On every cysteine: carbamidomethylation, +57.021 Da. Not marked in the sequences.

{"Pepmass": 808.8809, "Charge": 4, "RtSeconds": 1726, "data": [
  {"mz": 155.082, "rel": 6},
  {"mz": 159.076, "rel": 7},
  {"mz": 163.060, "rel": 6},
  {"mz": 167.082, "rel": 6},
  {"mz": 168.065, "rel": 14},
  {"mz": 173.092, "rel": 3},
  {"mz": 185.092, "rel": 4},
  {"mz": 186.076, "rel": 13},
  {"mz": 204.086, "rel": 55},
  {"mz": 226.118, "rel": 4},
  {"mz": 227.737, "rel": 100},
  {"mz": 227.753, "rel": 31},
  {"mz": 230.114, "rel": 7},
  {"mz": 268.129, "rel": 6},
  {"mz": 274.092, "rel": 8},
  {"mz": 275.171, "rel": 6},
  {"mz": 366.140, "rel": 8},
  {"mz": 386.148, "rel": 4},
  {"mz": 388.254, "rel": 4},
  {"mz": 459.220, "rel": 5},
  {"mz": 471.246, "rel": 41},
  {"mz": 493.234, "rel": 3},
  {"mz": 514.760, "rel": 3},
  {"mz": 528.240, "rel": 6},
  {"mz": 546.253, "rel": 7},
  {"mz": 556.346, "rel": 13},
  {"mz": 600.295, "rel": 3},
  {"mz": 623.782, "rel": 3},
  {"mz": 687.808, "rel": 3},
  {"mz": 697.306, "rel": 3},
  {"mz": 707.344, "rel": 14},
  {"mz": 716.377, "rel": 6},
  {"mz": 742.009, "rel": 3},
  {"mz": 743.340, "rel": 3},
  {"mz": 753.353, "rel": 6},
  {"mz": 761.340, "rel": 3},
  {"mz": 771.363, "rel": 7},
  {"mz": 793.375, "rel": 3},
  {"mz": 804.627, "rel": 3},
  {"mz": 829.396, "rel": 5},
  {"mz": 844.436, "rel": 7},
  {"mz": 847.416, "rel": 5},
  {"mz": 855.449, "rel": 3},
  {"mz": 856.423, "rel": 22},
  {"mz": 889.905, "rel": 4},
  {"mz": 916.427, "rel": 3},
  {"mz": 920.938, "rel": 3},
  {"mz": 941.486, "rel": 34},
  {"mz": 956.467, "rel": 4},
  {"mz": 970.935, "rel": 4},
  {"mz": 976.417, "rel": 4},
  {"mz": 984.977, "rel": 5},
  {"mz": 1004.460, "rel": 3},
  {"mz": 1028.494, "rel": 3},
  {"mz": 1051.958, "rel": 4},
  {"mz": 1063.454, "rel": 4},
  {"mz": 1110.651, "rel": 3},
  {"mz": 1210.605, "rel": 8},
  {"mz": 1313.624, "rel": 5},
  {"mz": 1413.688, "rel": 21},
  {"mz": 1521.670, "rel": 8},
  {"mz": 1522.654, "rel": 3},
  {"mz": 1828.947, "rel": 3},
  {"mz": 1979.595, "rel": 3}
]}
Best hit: [Acetyl]-MPSPQTDTPGPELQSPKEAEEPQTPAQGSR
Estimated confidence: 0.60
Alternatives: none
Measured neutral mass: 3231.494 Da
Labelled peaks:
* 716.377 = y7
* 844.436 = y8 +Q
* 941.486 = y9 +P
* 471.246 = y9++
* 600.295 = y11++ +EE
* 856.423 = y16++
* 847.416 = y16-H2O++
* 804.627 = prec-NH3++++

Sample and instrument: Protease: trypsin. Frag. method: HCD.